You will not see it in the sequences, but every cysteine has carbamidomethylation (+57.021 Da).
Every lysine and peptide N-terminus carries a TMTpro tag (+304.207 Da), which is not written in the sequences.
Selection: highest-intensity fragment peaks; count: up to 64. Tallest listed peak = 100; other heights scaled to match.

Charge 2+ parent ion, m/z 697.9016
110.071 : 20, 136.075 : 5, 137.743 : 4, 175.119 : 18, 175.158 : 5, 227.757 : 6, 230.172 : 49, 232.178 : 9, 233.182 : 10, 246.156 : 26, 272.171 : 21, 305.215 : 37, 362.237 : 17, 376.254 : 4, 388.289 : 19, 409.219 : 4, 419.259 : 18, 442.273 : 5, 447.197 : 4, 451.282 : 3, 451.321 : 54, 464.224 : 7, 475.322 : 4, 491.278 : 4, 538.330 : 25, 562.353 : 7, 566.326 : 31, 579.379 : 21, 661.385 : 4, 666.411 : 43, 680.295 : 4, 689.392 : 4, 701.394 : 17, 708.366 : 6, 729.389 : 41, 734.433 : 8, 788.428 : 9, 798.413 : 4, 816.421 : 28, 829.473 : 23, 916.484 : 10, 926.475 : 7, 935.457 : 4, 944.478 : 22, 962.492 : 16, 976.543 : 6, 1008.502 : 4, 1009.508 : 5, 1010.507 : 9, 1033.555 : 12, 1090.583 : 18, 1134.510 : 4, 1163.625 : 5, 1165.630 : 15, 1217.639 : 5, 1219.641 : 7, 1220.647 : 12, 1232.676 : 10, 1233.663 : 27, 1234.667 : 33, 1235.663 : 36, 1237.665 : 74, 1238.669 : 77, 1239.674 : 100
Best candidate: GGFYSQK (confidence 99%)
Theoretical neutral mass: 1393.7851 Da
Bond coverage: 6 of 6
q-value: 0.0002
Source protein: Cyclic GMP-AMP phosphodiesterase SMPDL3A (SMPDL3A, Q92484)
Location: 190-196
Species: Homo sapiens
Peaks accounted for: imm(Y) = 136.075, tag ion = 305.215, b1 = 362.237, b2 = 419.259, y1 = 451.321, a3 = 538.330, y2-NH3 = 562.353, b3 = 566.326, y2 = 579.379, y3 = 666.411, p-NH3^2+ = 689.392, a4 = 701.394, b4 = 729.389, a5 = 788.428, b5-H2O = 798.413, b5 = 816.421, y4 = 829.473, a6 = 916.484, b6-H2O = 926.475, b6 = 944.478, y5 = 976.543, y6 = 1033.555

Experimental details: Taxon: Homo sapiens. The study extends TMTpro isobaric tagging to a 35-plex set by adding deuterium-containing reporter variants, normalising non-deuterated and deuterated channels as separate sub-plexes joined by a bridge channel. The approach was applied to compare protein expression between human cell lines and to a cysteine chemoproteomics experiment for compounds binding Pin1 cysteine-113. Conditions of this sample: material: cells. Cleavage enzyme: trypsin. Fragmentation | HCD.